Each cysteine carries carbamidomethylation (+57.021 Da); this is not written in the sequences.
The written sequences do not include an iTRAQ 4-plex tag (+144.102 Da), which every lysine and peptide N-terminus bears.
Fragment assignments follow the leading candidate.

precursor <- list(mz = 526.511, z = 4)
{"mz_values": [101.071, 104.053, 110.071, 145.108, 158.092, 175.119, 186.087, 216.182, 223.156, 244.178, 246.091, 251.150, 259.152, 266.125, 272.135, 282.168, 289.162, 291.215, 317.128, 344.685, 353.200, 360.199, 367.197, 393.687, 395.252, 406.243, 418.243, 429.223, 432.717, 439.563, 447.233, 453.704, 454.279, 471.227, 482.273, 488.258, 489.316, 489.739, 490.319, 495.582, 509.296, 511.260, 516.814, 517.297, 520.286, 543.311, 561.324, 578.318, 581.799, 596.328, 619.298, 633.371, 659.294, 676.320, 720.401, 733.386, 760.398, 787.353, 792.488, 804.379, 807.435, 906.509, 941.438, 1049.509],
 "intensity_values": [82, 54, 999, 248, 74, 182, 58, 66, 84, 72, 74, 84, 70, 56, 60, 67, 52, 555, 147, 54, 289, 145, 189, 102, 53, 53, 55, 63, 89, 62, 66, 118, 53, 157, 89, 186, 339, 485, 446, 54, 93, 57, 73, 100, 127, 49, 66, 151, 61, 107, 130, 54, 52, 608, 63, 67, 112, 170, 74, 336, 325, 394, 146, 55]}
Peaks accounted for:
| m/z | ion |
|---|---|
| 101.071 | imm(Q) |
| 104.053 | imm(M) |
| 110.071 | imm(H) |
| 145.108 | cleaved tag |
| 158.092 | y1-NH3 |
| 175.119 | y1 |
| 186.087 | NA internal |
| 223.156 | LH-CO internal |
| 246.091 | MN internal |
| 251.150 | LH internal |
| 266.125 | HQ internal |
| 272.135 | y2-NH3 |
| 282.168 | b1 |
| 289.162 | y2 |
| 317.128 | MNA internal |
| 360.199 | y3 |
| 367.197 | b5²⁺ |
| 395.252 | b2 |
| 432.717 | b6²⁺ |
| 471.227 | y8²⁺ |
| 488.258 | y4 |
| 489.739 | b7²⁺ |
| 495.582 | b12³⁺ |
| 509.296 | b3 |
| 578.318 | b4-H2O |
| 581.799 | b9²⁺ |
| 596.328 | b4 |
| 619.298 | y5 |
| 659.294 | y6-NH3 |
| 676.320 | y6 |
| 733.386 | b5 |
| 787.353 | y7-NH3 |
| 804.379 | y7 |
| 941.438 | y8 |
| 1049.509 | b8 |
Top hit: HLNSHMNALHQGMQANR, 0.99
Source protein: Glucose-6-phosphate 1-dehydrogenase X (G6pdx, Q00612); Protein's organism: Mus musculus; Neutral mass: 2102.015 Da; Order not fixed by the main ion series: none

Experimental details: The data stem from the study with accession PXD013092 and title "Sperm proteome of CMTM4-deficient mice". The biological material was derived from Mus musculus. The sample: material: sperm; itraq mix: Cmtm4 knockout and wild type. Digestion of the proteins employed trypsin. Data acquired on Q Exactive.